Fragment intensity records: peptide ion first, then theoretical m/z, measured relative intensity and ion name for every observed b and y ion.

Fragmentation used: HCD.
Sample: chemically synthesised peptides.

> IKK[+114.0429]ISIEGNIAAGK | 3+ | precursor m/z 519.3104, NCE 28
1) 147.113,5.0 = y1
2) 204.134,16.0 = y2
3) 230.150,2.0 = y5 2+
4) 242.186,6.0 = b2
5) 275.171,20.0 = y3
6) 299.208,3.0 = b4 2+
7) 342.724,6.0 = b5 2+
8) 346.208,45.0 = y4
9) 380.203,3.0 = y8 2+
10) 399.266,4.0 = b6 2+
11) 436.745,3.0 = y9 2+
12) 459.293,14.0 = y5
13) 463.787,8.0 = b7 2+
14) 484.324,10.0 = b3
15) 492.298,4.0 = b8 2+
16) 536.803,2.0 = y11 2+
17) 549.319,8.0 = b9 2+
18) 573.336,14.0 = y6
19) 597.408,16.0 = b4
20) 630.357,100.0 = y7
21) 657.872,9.0 = y12 2+
22) 684.440,35.0 = b5
23) 721.920,14.0 = y13 2+
24) 759.400,89.0 = y8
25) 797.524,19.0 = b6
26) 872.484,15.0 = y9
27) 926.567,4.0 = b7
28) 959.516,18.0 = y10
29) 983.588,2.0 = b8
30) 1097.631,5.0 = b9

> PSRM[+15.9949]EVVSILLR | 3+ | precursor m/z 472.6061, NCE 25
1) 175.119,6.0 = y1
2) 244.618,1.0 = b4 2+
3) 257.689,2.0 = y4 2+
4) 288.203,9.0 = y2
5) 301.205,3.0 = y5 2+
6) 309.139,27.0 = b5 2+
7) 350.739,4.0 = y6 2+
8) 358.673,70.0 = b6 2+
9) 401.287,34.0 = y3
10) 408.208,28.0 = b7 2+
11) 451.724,12.0 = b8 2+
12) 508.266,2.0 = b9 2+
13) 514.371,22.0 = y4
14) 601.403,100.0 = y5
15) 616.363,2.0 = y10 2+
16) 617.271,11.0 = b5
17) 659.879,19.0 = y11 2+
18) 700.472,41.0 = y6
19) 716.340,27.0 = b6
20) 799.540,3.0 = y7
21) 815.408,7.0 = b7
22) 902.440,5.0 = b8
23) 1015.524,1.0 = b9

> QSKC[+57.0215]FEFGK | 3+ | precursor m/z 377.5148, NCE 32
1) 147.113,45.0 = y1
2) 176.105,3.0 = y3 2+
3) 204.134,100.0 = y2
4) 344.193,14.0 = b3
5) 351.203,67.0 = y3
6) 458.223,3.0 = y7 2+
7) 480.245,15.0 = y4
8) 492.716,2.0 = b8 2+
9) 501.739,1.0 = y8 2+
10) 627.314,8.0 = y5
11) 787.344,8.0 = y6

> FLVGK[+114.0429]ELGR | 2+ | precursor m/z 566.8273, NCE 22
1) 175.119,6.0 = y1
2) 232.140,21.0 = y2
3) 261.160,77.0 = b2
4) 345.224,7.0 = y3
5) 360.228,21.0 = b3
6) 387.217,3.0 = y6 2+
7) 417.250,3.0 = b4
8) 436.751,91.0 = y7 2+
9) 474.267,14.0 = y4
10) 493.293,14.0 = y8 2+
11) 659.388,9.0 = b5
12) 716.405,10.0 = y5
13) 773.426,95.0 = y6
14) 788.430,5.0 = b6
15) 872.495,100.0 = y7
16) 901.514,20.0 = b7
17) 958.536,5.0 = b8

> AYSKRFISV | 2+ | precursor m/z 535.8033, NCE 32
1) 118.086,9.0 = y1
2) 205.118,32.0 = y2
3) 235.108,23.0 = b2
4) 322.140,3.0 = b3
5) 375.237,3.0 = y6 2+
6) 377.206,2.0 = b6 2+
7) 418.753,25.0 = y7 2+
8) 433.748,8.0 = b7 2+
9) 477.264,9.0 = b8 2+
10) 500.285,30.0 = y8 2+
11) 606.336,8.0 = b5
12) 621.372,14.0 = y5
13) 749.467,16.0 = y6
14) 753.404,7.0 = b6
15) 836.499,100.0 = y7
16) 866.488,15.0 = b7
17) 953.520,4.0 = b8
18) 999.562,6.0 = y8

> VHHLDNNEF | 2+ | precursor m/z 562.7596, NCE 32
1) 166.086,100.0 = y1
2) 237.135,58.0 = b2
3) 295.129,6.0 = y2
4) 301.656,10.0 = b5 2+
5) 358.677,40.0 = b6 2+
6) 374.194,95.0 = b3
7) 409.172,4.0 = y3
8) 415.699,98.0 = b7 2+
9) 480.220,54.0 = b8 2+
10) 487.278,31.0 = b4
11) 513.225,5.0 = y8 2+
12) 602.305,47.0 = b5
13) 716.347,60.0 = b6
14) 830.390,91.0 = b7
15) 888.385,7.0 = y7
16) 959.433,39.0 = b8

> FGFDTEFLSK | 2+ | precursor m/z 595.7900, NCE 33
1) 147.113,15.0 = y1
2) 205.097,61.0 = b2
3) 234.145,40.0 = y2
4) 347.229,27.0 = y3
5) 352.166,5.0 = b3
6) 467.193,7.0 = b4
7) 493.745,3.0 = y8 2+
8) 494.297,37.0 = y4
9) 623.340,20.0 = y5
10) 697.283,9.0 = b6
11) 724.388,53.0 = y6
12) 839.415,96.0 = y7
13) 986.483,49.0 = y8
14) 1043.504,100.0 = y9